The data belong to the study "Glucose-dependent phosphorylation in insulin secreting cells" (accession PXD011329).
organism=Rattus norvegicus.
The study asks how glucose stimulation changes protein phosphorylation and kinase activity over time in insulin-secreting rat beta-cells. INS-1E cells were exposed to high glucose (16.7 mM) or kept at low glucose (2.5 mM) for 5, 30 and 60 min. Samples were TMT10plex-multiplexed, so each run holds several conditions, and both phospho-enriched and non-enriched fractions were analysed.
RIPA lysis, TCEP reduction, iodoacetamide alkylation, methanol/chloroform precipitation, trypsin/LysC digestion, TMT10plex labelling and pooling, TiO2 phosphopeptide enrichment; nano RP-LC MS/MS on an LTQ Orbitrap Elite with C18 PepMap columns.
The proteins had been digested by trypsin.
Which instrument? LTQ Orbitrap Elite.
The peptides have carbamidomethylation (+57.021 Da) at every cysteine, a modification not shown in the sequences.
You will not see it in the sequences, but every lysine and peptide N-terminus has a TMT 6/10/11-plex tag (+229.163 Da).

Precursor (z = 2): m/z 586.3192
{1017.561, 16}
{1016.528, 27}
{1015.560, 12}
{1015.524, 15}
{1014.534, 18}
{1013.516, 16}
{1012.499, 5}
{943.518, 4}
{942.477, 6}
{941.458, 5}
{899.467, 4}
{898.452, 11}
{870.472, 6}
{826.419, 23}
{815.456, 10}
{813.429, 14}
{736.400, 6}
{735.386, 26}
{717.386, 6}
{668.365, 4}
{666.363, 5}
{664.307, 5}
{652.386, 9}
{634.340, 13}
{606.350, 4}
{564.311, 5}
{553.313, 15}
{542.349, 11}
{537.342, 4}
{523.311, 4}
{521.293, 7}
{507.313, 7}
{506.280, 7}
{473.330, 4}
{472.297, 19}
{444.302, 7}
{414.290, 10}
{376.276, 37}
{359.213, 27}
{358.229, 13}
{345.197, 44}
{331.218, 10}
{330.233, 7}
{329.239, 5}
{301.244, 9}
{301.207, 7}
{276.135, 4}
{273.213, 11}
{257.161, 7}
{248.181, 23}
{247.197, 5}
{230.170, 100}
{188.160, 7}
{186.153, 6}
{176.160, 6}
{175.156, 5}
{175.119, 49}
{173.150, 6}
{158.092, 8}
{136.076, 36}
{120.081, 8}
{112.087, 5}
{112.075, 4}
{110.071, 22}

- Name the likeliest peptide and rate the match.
  EFQTYVR
Assignment confidence: near certain, 99%

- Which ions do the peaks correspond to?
  y1 at 175.119, y5 at 666.363, y6 at 813.429, b1 at 359.213, b2 at 506.280, b3 at 634.340, b4 at 735.386, b5 at 898.452, y1-NH3 at 158.092, y2-NH3 at 257.161, a1 at 331.218, a3 at 606.350, imm(R-NH3) at 112.087, imm(F) at 120.081, imm(Y) at 136.076, intact tag at 230.170

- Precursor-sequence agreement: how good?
  The error is +0.2 ppm, given a calculated m/z of 586.3191.

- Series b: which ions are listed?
  b1, b2, b3, b4 and b5.